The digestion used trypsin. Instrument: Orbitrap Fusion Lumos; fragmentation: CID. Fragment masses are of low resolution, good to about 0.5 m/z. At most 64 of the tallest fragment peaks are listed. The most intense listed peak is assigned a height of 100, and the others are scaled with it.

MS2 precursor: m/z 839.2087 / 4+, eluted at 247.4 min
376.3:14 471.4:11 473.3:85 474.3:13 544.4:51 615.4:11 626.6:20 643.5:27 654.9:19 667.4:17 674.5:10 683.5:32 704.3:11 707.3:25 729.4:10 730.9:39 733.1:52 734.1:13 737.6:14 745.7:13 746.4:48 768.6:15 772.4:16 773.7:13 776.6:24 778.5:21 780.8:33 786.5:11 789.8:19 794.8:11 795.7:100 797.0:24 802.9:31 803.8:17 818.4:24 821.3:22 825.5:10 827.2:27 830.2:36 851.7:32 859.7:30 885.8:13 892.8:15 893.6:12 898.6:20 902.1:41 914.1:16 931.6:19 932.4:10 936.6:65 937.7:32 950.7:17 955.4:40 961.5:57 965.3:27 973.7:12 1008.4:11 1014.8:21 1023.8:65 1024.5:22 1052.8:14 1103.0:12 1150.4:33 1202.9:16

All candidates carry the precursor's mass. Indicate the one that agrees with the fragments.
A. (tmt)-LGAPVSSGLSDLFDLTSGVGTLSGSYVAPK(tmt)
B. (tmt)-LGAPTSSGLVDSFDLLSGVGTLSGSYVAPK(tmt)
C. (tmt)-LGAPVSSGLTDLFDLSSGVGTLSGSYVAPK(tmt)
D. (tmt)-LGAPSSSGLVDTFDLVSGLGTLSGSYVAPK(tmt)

A, i.e. (tmt)-LGAPVSSGLSDLFDLTSGVGTLSGSYVAPK(tmt). Matches among the b and y ions: 17 for A, 13 for B, 15 for C and 10 for D.

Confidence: secure, 99%
Peak assignments:
473.3 y2
936.6 b17-H2O²⁺
1023.8 b19²⁺
733.1 y13²⁺
544.4 y3
902.1 b16²⁺
1150.4 y9 or b22-H2O²⁺
851.7 b15²⁺
643.5 y4
827.2 y15²⁺
776.6 y14²⁺
1014.8 y18²⁺ or b19-H2O²⁺
898.6 b8
667.4 b5
950.7 y7
1202.9 b23²⁺
376.3 y1
474.3 y2 13C
471.4 b3